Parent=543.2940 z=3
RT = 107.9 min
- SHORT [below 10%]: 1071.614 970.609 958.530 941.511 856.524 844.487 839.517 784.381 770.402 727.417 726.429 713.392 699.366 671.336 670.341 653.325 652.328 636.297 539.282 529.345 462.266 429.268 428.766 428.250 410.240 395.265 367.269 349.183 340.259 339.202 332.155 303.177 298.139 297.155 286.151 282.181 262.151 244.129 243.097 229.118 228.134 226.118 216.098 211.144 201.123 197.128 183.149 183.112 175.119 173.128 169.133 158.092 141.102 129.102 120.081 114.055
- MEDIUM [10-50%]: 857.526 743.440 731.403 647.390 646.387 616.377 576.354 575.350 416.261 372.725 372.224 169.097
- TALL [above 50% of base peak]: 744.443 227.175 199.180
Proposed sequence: [Acetyl]-AEADKLNIDSIIQR
Probability: 0.99
Mods: acetylation on the N-terminus
Elemental formula: C69H118N20O25
Calculated mass: 1626.8577 Da
Mass error: +1.5 ppm
Explained intensity: 16%
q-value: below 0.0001
Species: Dicentrarchus labrax
Residues whose order the peaks leave open: A3-K5
Peak identities: [(616.377, "y5"), (416.261, "y3"), (731.403, "y6"), (175.119, "y1"), (114.055, "b1"), (958.530, "y8"), (303.177, "y2"), (243.097, "b2"), (529.345, "y4"), (784.381, "b7"), (1071.614, "y9"), (844.487, "y7"), (286.151, "y2-17"), (713.392, "y6-18"), (670.341, "b6"), (652.328, "b6-18"), (941.511, "y8-17"), (158.092, "y1-17")]
Likely co-fragmented peptide: LILPALISSR (2+), giving b2 227.175, y2 262.151, b3 340.259, y3 349.183, y4 462.266, y5 575.350, y6 646.387, y7 743.440, y8 856.524

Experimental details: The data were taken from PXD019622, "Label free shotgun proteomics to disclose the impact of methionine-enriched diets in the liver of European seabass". The biological material was derived from Dicentrarchus labrax. Conditions of this sample: material: liver; time: 85 days of feeding. The protease used was trypsin. Mass spectrometer: Q Exactive.